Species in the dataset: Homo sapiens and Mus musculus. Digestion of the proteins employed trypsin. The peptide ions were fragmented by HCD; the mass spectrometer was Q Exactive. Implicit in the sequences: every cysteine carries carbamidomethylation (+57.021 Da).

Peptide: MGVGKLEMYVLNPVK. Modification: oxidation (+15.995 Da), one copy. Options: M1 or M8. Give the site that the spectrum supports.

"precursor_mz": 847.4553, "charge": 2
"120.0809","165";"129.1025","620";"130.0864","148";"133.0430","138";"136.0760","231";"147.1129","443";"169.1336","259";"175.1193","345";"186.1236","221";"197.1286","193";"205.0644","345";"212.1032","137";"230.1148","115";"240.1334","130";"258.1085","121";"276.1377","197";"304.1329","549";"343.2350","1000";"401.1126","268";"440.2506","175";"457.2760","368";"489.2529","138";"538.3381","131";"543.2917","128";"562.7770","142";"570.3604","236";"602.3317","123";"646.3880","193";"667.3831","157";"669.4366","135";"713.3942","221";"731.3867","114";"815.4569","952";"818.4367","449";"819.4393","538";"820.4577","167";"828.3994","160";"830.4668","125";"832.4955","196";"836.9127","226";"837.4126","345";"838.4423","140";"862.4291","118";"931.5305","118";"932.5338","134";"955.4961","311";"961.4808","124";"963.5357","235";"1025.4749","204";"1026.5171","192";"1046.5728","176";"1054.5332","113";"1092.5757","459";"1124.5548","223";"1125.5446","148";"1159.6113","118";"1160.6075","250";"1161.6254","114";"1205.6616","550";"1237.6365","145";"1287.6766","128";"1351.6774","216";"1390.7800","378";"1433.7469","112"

M1 carries the modification: M(ox)GVGKLEMYVLNPVK. Modification at M1 explains b3 at 304.1329, y9 at 1092.5757 and y10 at 1205.6616; modification at M8 does not.

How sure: 99%
Fragment ions:
* 129.10 = y1-H2O
* 130.09 = y1-NH3
* 136.08 = imm. Y
* 147.11 = y1
* 169.13 = int PV-CO
* 186.12 = int GK
* 197.13 = int PV
* 205.06 = b2
* 212.10 = int NP
* 240.13 = b3-CH4SO
* 276.14 = a3
* 304.13 = b3
* 343.24 = y3
* 440.25 = y4-NH3
* 457.28 = y4
* 489.25 = b5
* 538.34 = b6-CH4SO
* 562.78 = b10++
* 570.36 = y5
* 602.33 = b6
* 667.38 = y11++
* 669.44 = y6
* 731.39 = b7
* 815.46 = y7-NH3
* 832.50 = y7
* 838.44 = precursor-H2O++
* 862.43 = b8
* 961.48 = b9-CH4SO
* 963.54 = y8
* 1025.47 = b9
* 1092.58 = y9
* 1124.55 = b10
* 1205.66 = y10
* 1237.64 = b11
* 1287.68 = b12-CH4SO
* 1351.68 = b12
* 1390.78 = y12